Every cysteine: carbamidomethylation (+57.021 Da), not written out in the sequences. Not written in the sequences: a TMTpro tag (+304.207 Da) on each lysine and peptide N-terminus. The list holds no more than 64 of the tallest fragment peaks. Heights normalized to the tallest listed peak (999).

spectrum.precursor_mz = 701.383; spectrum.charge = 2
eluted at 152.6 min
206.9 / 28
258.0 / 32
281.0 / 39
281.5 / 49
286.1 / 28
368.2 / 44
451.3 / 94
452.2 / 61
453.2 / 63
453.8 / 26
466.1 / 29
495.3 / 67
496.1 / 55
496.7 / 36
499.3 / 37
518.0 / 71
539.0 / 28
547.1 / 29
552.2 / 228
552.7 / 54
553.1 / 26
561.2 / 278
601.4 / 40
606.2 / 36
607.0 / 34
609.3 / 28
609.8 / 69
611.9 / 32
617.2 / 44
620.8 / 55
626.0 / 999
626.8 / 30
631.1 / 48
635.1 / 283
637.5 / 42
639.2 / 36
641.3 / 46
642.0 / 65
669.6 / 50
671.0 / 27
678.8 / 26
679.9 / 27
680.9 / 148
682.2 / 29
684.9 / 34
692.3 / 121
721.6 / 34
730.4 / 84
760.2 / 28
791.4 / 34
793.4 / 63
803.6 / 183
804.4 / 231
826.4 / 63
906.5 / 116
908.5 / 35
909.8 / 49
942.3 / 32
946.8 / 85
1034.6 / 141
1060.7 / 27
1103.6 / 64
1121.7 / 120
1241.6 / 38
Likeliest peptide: IVEFLQSFD 75%
Interpreted peaks:
ion	m/z
y2	281.0
y3	368.2
y5	609.3
b4	793.4
b5	906.5
b6	1034.6
b7	1121.7
b2-H2O	499.3
b7-H2O	1103.6
parent-H2O++	692.3

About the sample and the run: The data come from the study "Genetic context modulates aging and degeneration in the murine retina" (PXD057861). Species sampled: Mus musculus. The sample: material: retina; mixed conditions: nine mouse strains at 4, 12 and 18 months, both sexes, plus pooled carrier channel. The protease here was trypsin. Note that the data were acquired on Orbitrap Eclipse with CID fragmentation. Fragments were measured at unit resolution, so match them within 0.5 m/z.